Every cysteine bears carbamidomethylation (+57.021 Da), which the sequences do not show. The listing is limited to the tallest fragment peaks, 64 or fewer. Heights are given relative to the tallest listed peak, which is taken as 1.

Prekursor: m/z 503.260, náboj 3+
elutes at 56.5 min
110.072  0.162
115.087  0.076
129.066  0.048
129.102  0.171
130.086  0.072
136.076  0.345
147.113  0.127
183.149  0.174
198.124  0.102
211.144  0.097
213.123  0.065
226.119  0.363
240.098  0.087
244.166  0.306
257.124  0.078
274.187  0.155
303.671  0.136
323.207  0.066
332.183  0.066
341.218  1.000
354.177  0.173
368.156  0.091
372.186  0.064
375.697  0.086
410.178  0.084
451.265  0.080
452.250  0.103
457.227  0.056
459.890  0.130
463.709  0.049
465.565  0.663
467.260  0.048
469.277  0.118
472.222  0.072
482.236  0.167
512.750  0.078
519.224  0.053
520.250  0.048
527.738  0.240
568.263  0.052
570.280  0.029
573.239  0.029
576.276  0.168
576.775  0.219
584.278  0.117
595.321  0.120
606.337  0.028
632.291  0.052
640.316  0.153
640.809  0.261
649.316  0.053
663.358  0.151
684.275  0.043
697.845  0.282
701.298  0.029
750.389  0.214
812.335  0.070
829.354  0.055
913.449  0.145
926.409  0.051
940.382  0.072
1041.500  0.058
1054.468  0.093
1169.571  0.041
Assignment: LPQQQYSGHQPPK
Estimated confidence: firm, 99%
Other possibilities: n/a
Formula: C67H102N20O20
Share of listed intensity explained: 80%
Cleavages seen: 12 of 12
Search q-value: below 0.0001
Order taken from the database: none
Peak labels:
110.072  0.162 immonium H
115.087  0.076 unknown
129.066  0.048 unknown
129.102  0.171 y1-H2O
130.086  0.072 y1-NH3
136.076  0.345 immonium Y
147.113  0.127 y1
183.149  0.174 a2
198.124  0.102 int. PQ-CO
211.144  0.097 b2
213.123  0.065 unknown
226.119  0.363 int. PQ
240.098  0.087 unknown
244.166  0.306 y2
257.124  0.078 int. QQ
274.187  0.155 unknown
303.671  0.136 y5^2
323.207  0.066 y3-H2O
332.183  0.066 y6^2
341.218  1.000 y3
354.177  0.173 int. PQQ
368.156  0.091 unknown
372.186  0.064 unknown
375.697  0.086 y7^2
410.178  0.084 int. SGHQ
451.265  0.080 y4-H2O
452.250  0.103 y4-NH3
457.227  0.056 y8^2
459.890  0.130 unknown
463.709  0.049 unknown
465.565  0.663 y12^3
467.260  0.048 b4
469.277  0.118 y4
472.222  0.072 unknown
482.236  0.167 int. PQQQ
512.750  0.078 y9-NH3^2
519.224  0.053 unknown
520.250  0.048 b9^2
527.738  0.240 unknown
568.263  0.052 unknown
570.280  0.029 unknown
573.239  0.029 unknown
576.276  0.168 y10-H2O^2
576.775  0.219 y10-NH3^2
584.278  0.117 b10^2
595.321  0.120 b5
606.337  0.028 y5
632.291  0.052 unknown
640.316  0.153 y11-H2O^2
640.809  0.261 y11-NH3^2
649.316  0.053 y11^2
663.358  0.151 y6
684.275  0.043 unknown
697.845  0.282 y12^2
701.298  0.029 unknown
750.389  0.214 y7
812.335  0.070 unknown
829.354  0.055 unknown
913.449  0.145 y8
926.409  0.051 unknown
940.382  0.072 unknown
1041.500  0.058 y9
1054.468  0.093 unknown
1169.571  0.041 y10

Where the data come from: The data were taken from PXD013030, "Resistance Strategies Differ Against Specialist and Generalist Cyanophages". Conditions of this sample: organism: Synechococcus; treatment: cyanophage infection. The sample was digested using trypsin. Precursors were fragmented using HCD; instrument: Q Exactive.